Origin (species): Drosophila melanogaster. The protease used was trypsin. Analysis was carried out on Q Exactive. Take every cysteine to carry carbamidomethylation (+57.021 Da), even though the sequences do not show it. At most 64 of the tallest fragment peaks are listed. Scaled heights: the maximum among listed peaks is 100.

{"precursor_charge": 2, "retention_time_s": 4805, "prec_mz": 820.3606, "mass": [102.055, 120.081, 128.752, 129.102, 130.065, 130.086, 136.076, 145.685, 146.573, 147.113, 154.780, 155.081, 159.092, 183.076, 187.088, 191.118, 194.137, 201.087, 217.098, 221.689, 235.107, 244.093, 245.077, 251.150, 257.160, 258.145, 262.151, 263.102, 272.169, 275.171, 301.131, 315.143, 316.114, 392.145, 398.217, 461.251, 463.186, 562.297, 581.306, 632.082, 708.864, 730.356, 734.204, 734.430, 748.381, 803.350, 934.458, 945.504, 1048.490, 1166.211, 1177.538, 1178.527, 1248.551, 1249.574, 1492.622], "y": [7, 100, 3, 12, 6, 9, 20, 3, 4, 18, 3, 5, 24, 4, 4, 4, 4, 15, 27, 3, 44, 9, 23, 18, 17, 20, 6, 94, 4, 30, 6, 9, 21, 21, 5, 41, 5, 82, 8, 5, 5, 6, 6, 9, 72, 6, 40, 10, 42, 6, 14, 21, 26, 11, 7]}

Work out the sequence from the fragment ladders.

With a charge of 2+, the precursor at m/z 820.3606 amounts to 1638.707 Da as a neutral molecule.

From the C-terminus, the y series, with water plus one proton (19.018) as its origin:
y1 147.113: +128.095 = K
y2 275.171: +128.058 = Q
y3 461.251: +186.080 = W
y4 562.297: +101.046 = T
y5 748.381: +186.084 = W
y6 934.458: +186.077 = W
y7 1048.490: +114.032 = N
y8 1177.538: +129.048 = E
Delta (MH+ - last y): 462.18 = an open gap

Series: b; read from: N-terminus; start: a proton (1.007):
b2 263.102: +262.095 = a gap (could be D + F, or M + M, in either order)
b3 392.145: +129.043 = E
b4 463.186: +71.041 = A

Reading, N- to C-terminus: <262.095>EAENWWTWQK (unresolved stretches are given as masses).

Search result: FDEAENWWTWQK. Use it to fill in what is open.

262.095: FD, 262.095 by calculation
The whole peptide comes to 1638.710 Da, against 1638.707 measured.

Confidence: very high
Annotation: 102.055: immonium E | 120.081: immonium F | 129.102: y1-H2O | 130.086: y1-NH3 | 147.113: y1 | 159.092: immonium W | 183.076: int. EA-H2O | 201.087: int. EA | 235.107: a2 | 244.093: int. EN | 245.077: int. DE | 257.160: y2-H2O | 258.145: y2-NH3 | 263.102: b2 | 275.171: y2 | 301.131: int. NW | 315.143: int. WQ | 316.114: int. DEA | 392.145: b3 | 461.251: y3 | 463.186: b4 | 562.297: y4 | 730.356: y5-H2O | 748.381: y5 | 934.458: y6 | 1048.490: y7 | 1177.538: y8